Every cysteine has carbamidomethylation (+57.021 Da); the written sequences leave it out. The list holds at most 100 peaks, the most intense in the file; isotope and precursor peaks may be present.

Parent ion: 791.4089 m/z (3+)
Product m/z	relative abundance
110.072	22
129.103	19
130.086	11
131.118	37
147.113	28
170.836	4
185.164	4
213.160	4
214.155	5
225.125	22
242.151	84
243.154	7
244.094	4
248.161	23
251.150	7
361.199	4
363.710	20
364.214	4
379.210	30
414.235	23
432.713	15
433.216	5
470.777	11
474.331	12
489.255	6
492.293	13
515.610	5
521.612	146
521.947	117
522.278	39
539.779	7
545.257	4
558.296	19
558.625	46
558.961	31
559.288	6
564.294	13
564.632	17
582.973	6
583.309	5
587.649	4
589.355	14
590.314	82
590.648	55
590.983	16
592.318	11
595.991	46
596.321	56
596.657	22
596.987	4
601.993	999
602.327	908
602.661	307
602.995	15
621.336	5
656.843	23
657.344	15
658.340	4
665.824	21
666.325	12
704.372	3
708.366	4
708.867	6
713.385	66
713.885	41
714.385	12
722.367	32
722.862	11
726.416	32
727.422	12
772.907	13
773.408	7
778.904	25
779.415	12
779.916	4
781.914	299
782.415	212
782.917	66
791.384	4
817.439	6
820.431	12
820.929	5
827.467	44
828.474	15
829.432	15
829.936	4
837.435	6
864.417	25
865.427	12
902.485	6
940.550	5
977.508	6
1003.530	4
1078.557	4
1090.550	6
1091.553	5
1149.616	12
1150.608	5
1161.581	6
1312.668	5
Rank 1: [Acetyl]-PDEGKLQHLENELTHDIITK
Estimated confidence: confident, 99%
Modifications: acetylation on the N-terminus
Chemical formula: C103H166N28O36
Precursor mass error: +1.2 ppm
Source protein: Alpha-1-antitrypsin (SERPINA1, P01009)
Protein's organism: Homo sapiens
Measured neutral mass: 2371.205 Da
Order not fixed by the main ion series: P1-K5, L6-Q7, N11-E12
Peak labels:
110.07 → H immonium
129.10 → y1-H2O
130.09 → y1-NH3
147.11 → y1
248.16 → y2
363.71 → y6 2+
364.21 → y6 2+ 13C
379.21 → int(LQH)
414.24 → y7 2+
470.78 → y8 2+
474.33 → y4
492.29 → int(LQHL)
589.36 → y5
592.32 → y10 2+
656.84 → y11 2+
657.34 → y11 2+ 13C
713.39 → y12 2+
713.89 → y12 2+ 13C
714.39 → y12 2+ 13C2
726.42 → y6
727.42 → y6 13C
772.91 → y13-H2O 2+
773.41 → y13-H2O 2+ 13C
781.91 → y13 2+
782.42 → y13 2+ 13C
782.92 → y13 2+ 13C2
827.47 → y7
828.47 → y7 13C
837.44 → y14-NH3 2+
902.49 → y15 2+
940.55 → y8
1312.67 → y11

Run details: The sample comes from Homo sapiens. Experimental condition: material: saliva; clinical group: healthy. Ion dissociation was performed by HCD.